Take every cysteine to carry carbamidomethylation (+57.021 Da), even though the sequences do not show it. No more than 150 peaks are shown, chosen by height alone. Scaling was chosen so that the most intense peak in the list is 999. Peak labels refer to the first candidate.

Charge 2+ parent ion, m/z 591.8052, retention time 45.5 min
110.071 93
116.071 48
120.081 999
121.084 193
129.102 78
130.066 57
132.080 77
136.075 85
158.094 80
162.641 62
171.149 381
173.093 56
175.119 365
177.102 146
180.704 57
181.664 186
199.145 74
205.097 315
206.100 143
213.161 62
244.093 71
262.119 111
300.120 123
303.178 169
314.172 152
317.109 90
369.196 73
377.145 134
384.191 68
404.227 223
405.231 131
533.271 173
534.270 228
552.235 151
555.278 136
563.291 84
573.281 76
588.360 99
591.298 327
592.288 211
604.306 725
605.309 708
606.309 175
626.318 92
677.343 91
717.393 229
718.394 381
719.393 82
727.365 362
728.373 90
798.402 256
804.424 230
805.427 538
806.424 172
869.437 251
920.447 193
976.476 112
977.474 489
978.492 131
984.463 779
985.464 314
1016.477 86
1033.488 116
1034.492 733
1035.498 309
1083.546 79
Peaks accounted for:
y1: 175.119
y3: 369.196
y4: 555.278
y5: 626.318
y6: 727.365
y7: 798.402
y8: 869.437
y9: 984.463
y10: 1083.546
b2: 199.145
b3: 314.172
y1-NH3: 158.094
y10-H2O^2+: 533.271
a2: 171.149
immonium H: 110.071
y6 iso1: 728.373
y9 iso1: 985.464
Rank 1: VVDAATAWHGR
Confidence: secure
Other contenders: none found
Calculated mass: 1181.5942 Da | Error: +1.4 ppm | Backbone bonds with an ion: 9 of 10 | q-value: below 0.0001 | Protein: Probable short-chain type dehydrogenase/reductase (Rv3485c, O06348) | Location: 113-123 | Neutral mass: 1181.596 Da | Order not shown by the fragments: H9-G10
Apparently also in the isolation window: FGGDSLAETQR (2+), giving b2 205.097, b3 262.119, y2 303.178, b4 377.145, y3 404.227, y5 604.306, y6 717.393, y7 804.424, y9 976.476, y10 1033.488

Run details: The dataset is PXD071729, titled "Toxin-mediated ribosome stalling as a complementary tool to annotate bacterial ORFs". Source species: Mycobacterium tuberculosis H37Rv. Digestion: trypsin. MS/MS acquired on Orbitrap Eclipse.